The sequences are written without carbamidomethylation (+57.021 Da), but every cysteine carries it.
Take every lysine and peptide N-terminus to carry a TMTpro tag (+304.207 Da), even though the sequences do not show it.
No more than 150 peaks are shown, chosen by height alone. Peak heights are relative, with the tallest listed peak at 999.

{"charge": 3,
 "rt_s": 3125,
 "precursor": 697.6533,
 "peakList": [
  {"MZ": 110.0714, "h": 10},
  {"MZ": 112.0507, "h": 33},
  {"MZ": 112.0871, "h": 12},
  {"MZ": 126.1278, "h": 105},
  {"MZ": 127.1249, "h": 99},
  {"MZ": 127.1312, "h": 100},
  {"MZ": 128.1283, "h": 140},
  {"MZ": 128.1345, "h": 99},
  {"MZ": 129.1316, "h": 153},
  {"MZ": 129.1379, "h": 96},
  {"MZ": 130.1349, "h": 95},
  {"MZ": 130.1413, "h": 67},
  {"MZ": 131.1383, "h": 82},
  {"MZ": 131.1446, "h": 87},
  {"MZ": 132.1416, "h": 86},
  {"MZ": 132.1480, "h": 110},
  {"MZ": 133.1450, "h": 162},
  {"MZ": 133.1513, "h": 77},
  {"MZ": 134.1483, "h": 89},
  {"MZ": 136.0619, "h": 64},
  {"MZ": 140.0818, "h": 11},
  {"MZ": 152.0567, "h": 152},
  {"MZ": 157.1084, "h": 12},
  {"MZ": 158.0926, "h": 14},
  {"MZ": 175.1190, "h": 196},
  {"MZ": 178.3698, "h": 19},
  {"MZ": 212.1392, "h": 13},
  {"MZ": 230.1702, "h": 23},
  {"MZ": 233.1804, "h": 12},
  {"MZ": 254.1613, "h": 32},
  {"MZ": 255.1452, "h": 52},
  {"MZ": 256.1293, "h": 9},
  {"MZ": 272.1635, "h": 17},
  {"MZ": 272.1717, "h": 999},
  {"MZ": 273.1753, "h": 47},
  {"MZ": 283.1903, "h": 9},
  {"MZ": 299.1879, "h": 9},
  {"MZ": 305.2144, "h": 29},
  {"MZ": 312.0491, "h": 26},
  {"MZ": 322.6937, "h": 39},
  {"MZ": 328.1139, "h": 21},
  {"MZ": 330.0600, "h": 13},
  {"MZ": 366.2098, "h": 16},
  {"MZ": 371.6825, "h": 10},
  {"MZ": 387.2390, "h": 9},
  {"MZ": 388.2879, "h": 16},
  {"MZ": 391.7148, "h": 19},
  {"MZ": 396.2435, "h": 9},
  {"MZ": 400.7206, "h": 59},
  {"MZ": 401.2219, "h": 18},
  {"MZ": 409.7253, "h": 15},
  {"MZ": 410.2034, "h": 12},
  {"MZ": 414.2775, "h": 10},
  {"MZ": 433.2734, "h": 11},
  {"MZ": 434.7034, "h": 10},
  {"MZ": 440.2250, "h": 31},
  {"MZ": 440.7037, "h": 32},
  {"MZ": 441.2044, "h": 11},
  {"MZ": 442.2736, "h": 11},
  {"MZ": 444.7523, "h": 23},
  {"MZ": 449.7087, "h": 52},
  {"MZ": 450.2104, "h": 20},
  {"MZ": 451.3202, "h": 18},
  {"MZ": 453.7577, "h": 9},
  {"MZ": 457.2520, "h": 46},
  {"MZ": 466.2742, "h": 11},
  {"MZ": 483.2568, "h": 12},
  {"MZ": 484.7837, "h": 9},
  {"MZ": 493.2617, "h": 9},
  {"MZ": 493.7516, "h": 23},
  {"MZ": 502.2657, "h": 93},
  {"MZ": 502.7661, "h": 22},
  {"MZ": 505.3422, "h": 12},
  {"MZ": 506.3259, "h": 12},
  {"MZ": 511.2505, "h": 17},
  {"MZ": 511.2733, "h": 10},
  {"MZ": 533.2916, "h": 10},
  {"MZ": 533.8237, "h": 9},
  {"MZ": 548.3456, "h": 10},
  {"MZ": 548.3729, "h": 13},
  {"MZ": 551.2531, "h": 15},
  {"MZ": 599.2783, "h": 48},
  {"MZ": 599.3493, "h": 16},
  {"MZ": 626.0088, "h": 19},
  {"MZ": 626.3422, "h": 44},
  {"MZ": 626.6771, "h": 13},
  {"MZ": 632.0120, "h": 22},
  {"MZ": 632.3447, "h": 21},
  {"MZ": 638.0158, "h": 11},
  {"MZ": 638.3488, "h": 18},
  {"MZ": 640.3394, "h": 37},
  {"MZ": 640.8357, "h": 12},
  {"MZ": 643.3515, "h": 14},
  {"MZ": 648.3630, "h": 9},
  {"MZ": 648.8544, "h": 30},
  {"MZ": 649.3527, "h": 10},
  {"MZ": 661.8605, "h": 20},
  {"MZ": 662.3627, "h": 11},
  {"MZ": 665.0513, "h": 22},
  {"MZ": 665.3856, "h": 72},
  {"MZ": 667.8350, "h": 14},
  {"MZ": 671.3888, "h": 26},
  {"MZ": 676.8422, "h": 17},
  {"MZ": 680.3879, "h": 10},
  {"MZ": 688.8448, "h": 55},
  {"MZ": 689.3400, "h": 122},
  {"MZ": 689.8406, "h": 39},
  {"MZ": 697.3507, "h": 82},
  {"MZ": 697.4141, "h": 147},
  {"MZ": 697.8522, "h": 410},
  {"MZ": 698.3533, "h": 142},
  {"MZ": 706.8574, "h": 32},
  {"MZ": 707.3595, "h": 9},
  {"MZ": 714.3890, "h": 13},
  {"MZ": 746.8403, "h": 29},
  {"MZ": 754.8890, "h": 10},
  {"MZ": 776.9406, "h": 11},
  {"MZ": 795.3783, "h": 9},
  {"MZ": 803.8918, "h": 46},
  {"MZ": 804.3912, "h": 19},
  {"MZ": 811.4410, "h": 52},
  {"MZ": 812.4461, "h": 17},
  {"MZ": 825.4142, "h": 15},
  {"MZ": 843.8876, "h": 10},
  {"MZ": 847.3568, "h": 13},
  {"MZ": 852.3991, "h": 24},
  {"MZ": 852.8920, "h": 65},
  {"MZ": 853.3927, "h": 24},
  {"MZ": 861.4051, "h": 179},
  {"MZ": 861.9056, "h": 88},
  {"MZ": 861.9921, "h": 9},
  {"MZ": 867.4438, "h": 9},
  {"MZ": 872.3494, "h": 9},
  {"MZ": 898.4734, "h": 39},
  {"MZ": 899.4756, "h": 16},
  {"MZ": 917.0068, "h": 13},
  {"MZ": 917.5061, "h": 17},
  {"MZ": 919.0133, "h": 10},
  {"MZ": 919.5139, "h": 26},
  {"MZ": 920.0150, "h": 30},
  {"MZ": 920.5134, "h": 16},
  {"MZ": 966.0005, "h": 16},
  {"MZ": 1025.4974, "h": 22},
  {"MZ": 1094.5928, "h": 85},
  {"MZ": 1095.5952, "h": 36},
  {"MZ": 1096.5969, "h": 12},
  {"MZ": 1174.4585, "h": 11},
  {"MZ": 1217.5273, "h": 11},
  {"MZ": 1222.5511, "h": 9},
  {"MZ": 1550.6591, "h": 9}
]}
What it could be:
1. SRS[Phospho]RDDLYDPDDPR: tentative
2. S[Phospho]RSRDDLYDPDDPR: tentative
From protein: Lipolysis-stimulated lipoprotein receptor (Lsr, Q99KG5)
Assigned peaks for the leading candidate: 175.1190 y(1) | 272.1717 y(2) | 599.2783 y(5) | 548.3456 b(2) | 551.2531 b(6)^2 | 746.8403 b(9)^2 | 157.1084 y(1)-18 | 158.0926 y(1)-17 | 254.1613 y(2)-18 | 255.1452 y(2)-17 | 387.2390 b(4)-98^2 | 444.7523 b(5)-98^2 | 502.2657 b(6)-98^2 | 640.3394 b(8)-98^2 | 803.8918 b(11)-98^2 | 861.4051 b(12)-98^2 | 328.1139 internal DPD | 112.0871 imm R-17 | 305.2144 cleaved tag | 126.1278 tag reporter | 127.1249 tag reporter | 127.1312 tag reporter | 128.1283 tag reporter | 128.1345 tag reporter | 129.1316 tag reporter | 129.1379 tag reporter | 130.1349 tag reporter | 130.1413 tag reporter | 131.1383 tag reporter | 131.1446 tag reporter | 132.1416 tag reporter | 132.1480 tag reporter | 133.1450 tag reporter | 133.1513 tag reporter | 134.1483 tag reporter | 273.1753 y(2) isotope | 502.7661 b(6)-98^2 isotope | 640.8357 b(8)-98^2 isotope | 804.3912 b(11)-98^2 isotope | 861.9056 b(12)-98^2 isotope

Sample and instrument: Organism: Mus musculus. Conditions of this sample: material: pancreas tissue; extract: phosphopeptide enrichment (Fe-NTA). Digested with trypsin. How were the spectra acquired? On Orbitrap Fusion Lumos, using HCD.